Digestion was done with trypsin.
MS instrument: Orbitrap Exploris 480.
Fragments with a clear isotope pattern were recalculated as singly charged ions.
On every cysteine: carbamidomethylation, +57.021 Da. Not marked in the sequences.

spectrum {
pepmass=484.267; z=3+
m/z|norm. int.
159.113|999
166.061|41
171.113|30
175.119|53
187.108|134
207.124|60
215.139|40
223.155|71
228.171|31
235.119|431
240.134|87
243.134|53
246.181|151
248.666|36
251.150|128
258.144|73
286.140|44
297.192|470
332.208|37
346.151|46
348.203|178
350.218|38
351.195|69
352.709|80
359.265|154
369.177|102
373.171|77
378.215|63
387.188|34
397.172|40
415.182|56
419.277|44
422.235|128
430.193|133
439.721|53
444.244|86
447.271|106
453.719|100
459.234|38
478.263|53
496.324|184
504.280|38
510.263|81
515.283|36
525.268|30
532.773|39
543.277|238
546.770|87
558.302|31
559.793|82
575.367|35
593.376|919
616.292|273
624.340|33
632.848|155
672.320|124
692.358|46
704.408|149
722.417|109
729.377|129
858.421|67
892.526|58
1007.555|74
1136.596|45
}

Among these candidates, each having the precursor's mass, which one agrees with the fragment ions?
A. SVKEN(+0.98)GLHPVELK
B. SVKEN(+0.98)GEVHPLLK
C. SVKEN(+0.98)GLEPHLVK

Pick C, SVKEN(+0.98)GLEPHLVK. How many b and y ions does each candidate match? 10 for A, 9 for B and 18 for C.

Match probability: 99%
Annotation:
159.113  a(2)
171.113  int GL
187.108  b(2)
207.124  int PH-CO
215.139  int LE-CO
223.155  int HL-CO
228.171  y(2)-H2O
235.119  int PH
240.134  int KE-H2O
243.134  int LE
246.181  y(2)
248.666  y(4)^2
251.150  int HL
258.144  int KE
286.140  int N(+0.98)GL
297.192  y(5)^2
348.203  int PHL
350.218  int HLV
352.709  y(6)-H2O^2
359.265  y(3)
373.171  int KEN(+0.98)
415.182  int EN(+0.98)GL
422.235  y(11)^3
430.193  int KEN(+0.98)G
444.244  b(4)
447.271  int PHLV
478.263  precursor-H2O^3
496.324  y(4)
504.280  y(9)^2
546.770  b(10)^2
559.793  y(10)-H2O^2
593.376  y(5)
616.292  b(6)
624.340  y(11)-NH3^2
632.848  y(11)^2
704.408  y(6)-H2O
722.417  y(6)
729.377  b(7)
858.421  b(8)
892.526  y(8)
1007.555  y(9)
1136.596  y(10)